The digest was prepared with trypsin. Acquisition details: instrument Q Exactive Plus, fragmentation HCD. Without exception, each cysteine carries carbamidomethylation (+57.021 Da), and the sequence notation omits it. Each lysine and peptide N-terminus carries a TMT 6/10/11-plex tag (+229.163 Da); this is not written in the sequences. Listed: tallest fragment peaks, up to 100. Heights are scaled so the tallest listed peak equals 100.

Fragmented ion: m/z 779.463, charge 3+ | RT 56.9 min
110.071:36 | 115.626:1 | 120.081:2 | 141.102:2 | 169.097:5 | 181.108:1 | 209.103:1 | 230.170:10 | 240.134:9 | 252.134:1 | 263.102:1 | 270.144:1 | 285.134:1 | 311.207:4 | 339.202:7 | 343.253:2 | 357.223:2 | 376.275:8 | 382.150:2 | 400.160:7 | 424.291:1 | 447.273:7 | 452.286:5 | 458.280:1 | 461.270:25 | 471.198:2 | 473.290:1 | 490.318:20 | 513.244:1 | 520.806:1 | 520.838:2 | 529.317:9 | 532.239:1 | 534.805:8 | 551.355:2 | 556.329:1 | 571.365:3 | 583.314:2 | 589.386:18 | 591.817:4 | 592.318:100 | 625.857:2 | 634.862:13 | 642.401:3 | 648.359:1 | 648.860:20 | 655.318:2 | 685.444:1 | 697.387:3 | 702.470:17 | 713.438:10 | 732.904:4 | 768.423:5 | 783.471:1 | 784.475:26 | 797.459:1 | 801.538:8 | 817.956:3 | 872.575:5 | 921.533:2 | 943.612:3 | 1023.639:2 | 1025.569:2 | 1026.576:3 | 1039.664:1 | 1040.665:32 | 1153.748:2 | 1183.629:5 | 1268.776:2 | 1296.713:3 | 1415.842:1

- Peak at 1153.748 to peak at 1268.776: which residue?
  Observed 115.028, residue mass 115.027, matched to aspartate (D).

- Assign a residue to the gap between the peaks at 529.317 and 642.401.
  Here the gap is 113.084, a match for leucine or isoleucine (L/I) with its residue mass of 113.084.

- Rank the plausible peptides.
  IADLAAHFDIPAAVLVNK
Match confidence: 99%

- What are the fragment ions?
  y1+ +K: 376.28
y2+ +N: 490.32
y3+ +V: 589.39
y4+ +L: 702.47
y5+ +V: 801.54
y6+ +A: 872.58
y7+ +A: 943.61
y8+ +P: 1040.67
y8++: 520.84
y9+ +I: 1153.75
y10+ +D: 1268.78
y11+ +F: 1415.84
b1+ +I: 343.25
b3+ +AD: 529.32
b4+ +L: 642.40
b5+ +A: 713.44
b6+ +A: 784.48
b7+ +H: 921.53
b7++: 461.27
b8++ +F: 534.81
b9+ +D: 1183.63
b9++: 592.32
b10+ +I: 1296.71
b10++: 648.86
b11++ +P: 697.39
b12++ +A: 732.90
b13++ +A: 768.42
b14++ +V: 817.96
y2-NH3+: 473.29
y4-NH3+: 685.44
y8-NH3+: 1023.64
b9-H2O++: 583.31
int PA-CO: 141.10
int PA: 169.10
int AH-CO: 181.11
int AH: 209.10
int PAA: 240.13
int FD: 263.10
int HF: 285.13
int PAAV: 339.20
int HFD: 400.16
int PAAVL: 452.29
int AHFD: 471.20
int HFDI: 513.24
int PAAVLV: 551.36
imm. H: 110.07
imm. F: 120.08
tag ion: 230.17

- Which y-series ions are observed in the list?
  y1, y2, y3, y4, y5, y6, y7, y8, y9, y10 and y11.

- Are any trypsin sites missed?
  Missed sites: 0.

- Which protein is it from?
  (4Fe-4S)-binding protein (DQK91_17285, A0A6P1ZDW0), residues 207 to 224.

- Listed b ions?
  b1, b3, b4, b5, b6, b7, b8, b9, b10, b11, b12, b13 and b14.